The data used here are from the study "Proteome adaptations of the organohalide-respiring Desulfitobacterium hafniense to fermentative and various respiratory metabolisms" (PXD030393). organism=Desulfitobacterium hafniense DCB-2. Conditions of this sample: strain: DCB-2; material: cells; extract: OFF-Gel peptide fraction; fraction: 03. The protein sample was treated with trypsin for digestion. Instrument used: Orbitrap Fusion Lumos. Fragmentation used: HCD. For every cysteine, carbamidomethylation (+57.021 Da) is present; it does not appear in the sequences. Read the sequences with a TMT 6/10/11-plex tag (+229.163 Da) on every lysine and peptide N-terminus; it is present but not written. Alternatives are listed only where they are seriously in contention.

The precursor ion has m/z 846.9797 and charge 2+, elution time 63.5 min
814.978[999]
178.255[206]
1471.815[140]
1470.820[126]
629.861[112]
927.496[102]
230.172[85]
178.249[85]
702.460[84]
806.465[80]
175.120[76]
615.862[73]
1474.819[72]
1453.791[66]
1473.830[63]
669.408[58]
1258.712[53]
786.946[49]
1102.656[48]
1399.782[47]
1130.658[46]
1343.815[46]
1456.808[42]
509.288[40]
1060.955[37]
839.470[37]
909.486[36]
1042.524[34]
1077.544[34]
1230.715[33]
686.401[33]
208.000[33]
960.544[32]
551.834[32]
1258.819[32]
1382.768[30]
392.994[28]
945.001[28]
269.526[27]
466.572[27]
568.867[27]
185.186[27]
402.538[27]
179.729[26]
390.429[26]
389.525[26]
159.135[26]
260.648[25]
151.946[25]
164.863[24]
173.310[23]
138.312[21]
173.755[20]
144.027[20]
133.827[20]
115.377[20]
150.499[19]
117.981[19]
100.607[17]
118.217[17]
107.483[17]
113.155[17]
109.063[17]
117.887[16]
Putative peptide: KDEEGLQIM[Oxidation]R
Certainty: good, 90%
Modified residues: oxidation on M9
Elemental formula: C66[13C]8H127N17[15N]2O23S
Precursor mass error: +9.8 ppm
Matched intensity: 48%
Cleavages seen: 7 of 9
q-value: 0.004
Protein: NADPH-dependent FMN reductase (Dhaf_2588, B8FVA6)
Residues the ladder does not order: K1-D2
Fragment matches: 175.12 = y1 | 230.17 = tag ion | 509.29 = b5 2+ | 629.86 = b7 2+ | 669.41 = y6-CH4SO | 686.40 = b8 2+ | 702.46 = b2 | 814.98 = parent-CH4SO 2+ | 927.50 = y8-CH4SO | 960.54 = b4 | 1042.52 = y9-CH4SO | 1102.66 = a6 | 1130.66 = b6 | 1230.72 = a7 | 1258.71 = b7